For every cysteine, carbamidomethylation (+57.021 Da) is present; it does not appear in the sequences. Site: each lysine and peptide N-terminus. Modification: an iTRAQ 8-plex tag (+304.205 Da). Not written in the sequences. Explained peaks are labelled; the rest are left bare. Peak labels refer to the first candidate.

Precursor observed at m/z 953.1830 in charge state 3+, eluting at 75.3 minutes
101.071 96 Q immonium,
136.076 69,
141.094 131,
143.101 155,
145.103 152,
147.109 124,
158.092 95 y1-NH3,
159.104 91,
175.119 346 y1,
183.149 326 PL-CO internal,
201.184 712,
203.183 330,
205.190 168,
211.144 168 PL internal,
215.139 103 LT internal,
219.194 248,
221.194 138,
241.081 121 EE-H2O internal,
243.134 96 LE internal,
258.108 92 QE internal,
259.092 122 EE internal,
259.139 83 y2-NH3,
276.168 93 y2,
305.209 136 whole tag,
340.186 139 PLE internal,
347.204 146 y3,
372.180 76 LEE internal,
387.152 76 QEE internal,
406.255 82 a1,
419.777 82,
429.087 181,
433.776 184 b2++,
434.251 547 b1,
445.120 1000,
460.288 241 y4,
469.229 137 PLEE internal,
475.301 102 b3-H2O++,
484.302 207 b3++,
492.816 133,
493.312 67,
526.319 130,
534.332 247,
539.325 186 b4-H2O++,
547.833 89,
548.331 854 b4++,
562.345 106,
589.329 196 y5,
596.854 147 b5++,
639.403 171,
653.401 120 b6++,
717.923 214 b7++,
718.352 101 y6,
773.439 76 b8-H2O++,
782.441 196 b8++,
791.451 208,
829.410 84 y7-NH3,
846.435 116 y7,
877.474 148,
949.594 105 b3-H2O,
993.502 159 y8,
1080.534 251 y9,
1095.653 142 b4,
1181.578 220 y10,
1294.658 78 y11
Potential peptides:
1) EKTQPLEELTSFQEEIATR: 99%
Calculated mass: 2856.5330 Da
Precursor error: -2.0 ppm
Share of listed intensity explained: 59%
From protein: Marker of proliferation Ki-67 (Mki67, D4A0Y6)
Precursor neutral mass: 2856.527 Da
Order not fixed by the main ion series: none

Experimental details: The sample was sourced from Rattus rattus. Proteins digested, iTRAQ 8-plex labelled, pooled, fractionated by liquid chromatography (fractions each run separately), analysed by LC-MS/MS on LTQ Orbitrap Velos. Digest: trypsin. MS2 spectra: HCD, acquired on LTQ Orbitrap Velos.